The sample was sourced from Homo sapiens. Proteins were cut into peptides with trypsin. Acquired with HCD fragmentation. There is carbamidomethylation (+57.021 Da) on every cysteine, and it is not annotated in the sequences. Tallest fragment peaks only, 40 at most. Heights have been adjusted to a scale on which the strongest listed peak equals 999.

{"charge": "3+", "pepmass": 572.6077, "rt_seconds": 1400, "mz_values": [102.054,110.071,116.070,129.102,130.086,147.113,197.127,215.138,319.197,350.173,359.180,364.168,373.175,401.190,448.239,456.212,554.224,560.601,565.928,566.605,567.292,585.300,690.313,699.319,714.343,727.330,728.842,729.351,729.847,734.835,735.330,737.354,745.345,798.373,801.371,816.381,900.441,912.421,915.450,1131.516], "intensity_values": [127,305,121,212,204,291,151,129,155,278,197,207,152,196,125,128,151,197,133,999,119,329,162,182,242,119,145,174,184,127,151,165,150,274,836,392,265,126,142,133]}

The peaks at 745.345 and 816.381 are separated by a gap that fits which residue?
The observed gap, 71.036, agrees with the residue mass of alanine (A), 71.037.

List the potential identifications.
  (+42.01)-TVRWCAVSEHEATK, 99%

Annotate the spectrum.
102.054: Imm-E, 110.071: Imm-H, 116.070: a1, 129.102: y1-H2O, 130.086: y1-NH3, 147.113: y1, 215.138: a2, 319.197: y3, 364.168: b5-H2O++, 373.175: b5++, 401.190: y7++, 448.239: y4, 566.605: prec-H2O+++, 567.292: y5-H2O, 585.300: y5, 690.313: b11-H2O++, 699.319: b11++, 714.343: y6, 727.330: b5-H2O, 734.835: b12++, 737.354: y12++, 745.345: b5, 798.373: b6-H2O, 801.371: y7, 816.381: b6, 900.441: y8, 915.450: b7, 1131.516: b9

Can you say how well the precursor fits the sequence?
Theory gives m/z 572.6105; the error is then -4.9 ppm.